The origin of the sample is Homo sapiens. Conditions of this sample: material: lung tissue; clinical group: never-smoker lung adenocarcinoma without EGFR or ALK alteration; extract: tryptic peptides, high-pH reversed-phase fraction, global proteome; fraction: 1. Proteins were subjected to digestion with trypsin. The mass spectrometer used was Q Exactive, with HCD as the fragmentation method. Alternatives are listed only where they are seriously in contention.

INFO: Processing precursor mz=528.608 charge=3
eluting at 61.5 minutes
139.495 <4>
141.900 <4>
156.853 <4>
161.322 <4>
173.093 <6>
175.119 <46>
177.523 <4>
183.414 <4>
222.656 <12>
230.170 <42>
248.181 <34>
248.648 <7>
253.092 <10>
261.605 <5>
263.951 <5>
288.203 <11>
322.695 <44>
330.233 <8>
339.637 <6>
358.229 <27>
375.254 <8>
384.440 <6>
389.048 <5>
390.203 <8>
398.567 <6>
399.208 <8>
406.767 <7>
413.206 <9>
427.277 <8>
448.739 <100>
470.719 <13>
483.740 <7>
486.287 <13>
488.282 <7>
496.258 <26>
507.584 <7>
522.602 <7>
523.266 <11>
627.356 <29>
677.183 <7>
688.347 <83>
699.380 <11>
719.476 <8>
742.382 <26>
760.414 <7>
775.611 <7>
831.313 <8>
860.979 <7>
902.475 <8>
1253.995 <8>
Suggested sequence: (+229.16)-QQSDHDAERLR
Probability correct: 99%
Other possibilities: none found
Modifications: a TMT 6/10/11-plex tag on the N-terminus | Theoretical neutral mass: 1582.8015 Da | Matched intensity: 65% | Bonds covered: 8 of 10 | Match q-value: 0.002 | Protein: Plectin (PLEC, Q15149) | Location: 2576-2586 | Protein's organism: Homo sapiens | Observed mass: 1582.802 Da | Residues the ladder does not order: S3-D4, A7-E8
Fragment matches:
mz,ion
175.12,y1
222.66,y3²⁺
230.17,tag ion
253.09,int. DH
288.20,y2
322.70,y5²⁺
330.23,a1
358.23,b1
413.21,b5²⁺
427.28,y3-NH3
448.74,y7²⁺
470.72,b6²⁺
486.29,b2
522.60,prec-H2O³⁺
627.36,y5-NH3
688.35,b4
742.38,y6-NH3